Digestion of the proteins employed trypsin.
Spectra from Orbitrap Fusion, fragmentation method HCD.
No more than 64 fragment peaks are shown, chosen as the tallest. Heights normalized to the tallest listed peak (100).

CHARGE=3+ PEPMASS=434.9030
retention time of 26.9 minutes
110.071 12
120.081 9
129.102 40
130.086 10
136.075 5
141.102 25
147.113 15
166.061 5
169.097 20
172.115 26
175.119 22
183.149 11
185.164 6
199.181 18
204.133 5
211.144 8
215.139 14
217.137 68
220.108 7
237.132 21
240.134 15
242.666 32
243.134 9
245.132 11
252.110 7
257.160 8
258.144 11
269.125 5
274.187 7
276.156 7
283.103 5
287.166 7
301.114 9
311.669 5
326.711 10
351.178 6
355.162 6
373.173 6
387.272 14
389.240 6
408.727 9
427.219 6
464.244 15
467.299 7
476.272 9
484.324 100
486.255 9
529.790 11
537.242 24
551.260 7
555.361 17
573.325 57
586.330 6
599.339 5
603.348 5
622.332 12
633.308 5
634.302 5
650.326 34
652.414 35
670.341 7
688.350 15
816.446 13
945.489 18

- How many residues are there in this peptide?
  It contains 11 residues.

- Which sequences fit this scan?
  MLIEKDPSLEK 99%

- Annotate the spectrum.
  129.102 -> y1-H2O; 130.086 -> y1-NH3; 147.113 -> y1; 217.137 -> a2; 245.132 -> b2; 258.144 -> y2-H2O; 276.156 -> y2; 287.166 -> y5 2+; 355.162 -> internal EKD-H2O; 373.173 -> internal EKD; 389.240 -> y3; 408.727 -> y7 2+; 427.219 -> internal PSLE; 464.244 -> y8-H2O 2+; 476.272 -> y4; 486.255 -> internal IEKD; 529.790 -> y9 2+; 573.325 -> y5; 586.330 -> y10 2+; 670.341 -> y6-H2O; 688.350 -> y6; 816.446 -> y7; 945.489 -> y8

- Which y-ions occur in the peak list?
  y1, y2, y3, y4, y5, y6, y7, y8, y9 and y10.

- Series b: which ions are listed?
  b2.